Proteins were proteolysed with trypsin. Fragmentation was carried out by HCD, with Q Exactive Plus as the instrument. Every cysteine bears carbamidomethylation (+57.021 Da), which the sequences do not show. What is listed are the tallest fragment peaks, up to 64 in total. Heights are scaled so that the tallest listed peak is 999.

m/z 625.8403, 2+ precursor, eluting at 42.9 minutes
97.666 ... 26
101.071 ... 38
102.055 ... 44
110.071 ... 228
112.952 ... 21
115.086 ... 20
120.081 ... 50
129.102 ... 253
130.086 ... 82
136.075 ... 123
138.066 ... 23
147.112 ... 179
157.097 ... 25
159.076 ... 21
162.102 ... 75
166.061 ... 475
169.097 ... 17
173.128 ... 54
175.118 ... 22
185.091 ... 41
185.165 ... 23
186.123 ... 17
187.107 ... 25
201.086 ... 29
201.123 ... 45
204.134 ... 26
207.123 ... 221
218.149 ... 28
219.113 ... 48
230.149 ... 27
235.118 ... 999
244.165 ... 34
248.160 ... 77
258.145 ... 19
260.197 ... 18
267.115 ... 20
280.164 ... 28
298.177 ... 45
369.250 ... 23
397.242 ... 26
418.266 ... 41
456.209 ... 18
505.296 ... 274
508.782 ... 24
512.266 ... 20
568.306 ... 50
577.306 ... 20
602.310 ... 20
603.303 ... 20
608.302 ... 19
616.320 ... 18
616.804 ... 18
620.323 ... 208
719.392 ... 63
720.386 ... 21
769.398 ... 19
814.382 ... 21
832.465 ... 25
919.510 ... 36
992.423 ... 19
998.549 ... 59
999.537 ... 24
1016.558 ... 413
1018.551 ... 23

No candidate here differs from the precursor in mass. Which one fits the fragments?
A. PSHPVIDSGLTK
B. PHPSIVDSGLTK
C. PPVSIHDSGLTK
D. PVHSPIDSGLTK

B = PHPSIVDSGLTK. Matched b and y ions: 8 for A, 11 for B, 6 for C and 6 for D.

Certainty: 99%
Marked peaks:
110.07,imm(H)
129.10,y1-H2O
130.09,y1-NH3
147.11,y1
157.10,int. PS-CO
173.13,int. SI-CO
185.09,int. PS
201.12,int. SI
207.12,a2
230.15,y2-H2O
235.12,b2
248.16,y2
258.15,int. SGL
280.16,int. PSI-H2O
298.18,int. PSI
397.24,int. PSIV
418.27,y4
505.30,y5
508.78,y10^2
512.27,int. PSIVD
568.31,y11-H2O^2
577.31,y11^2
602.31,y6-H2O
620.32,y6
719.39,y7
919.51,y9
998.55,y10-H2O
999.54,y10-NH3
1016.56,y10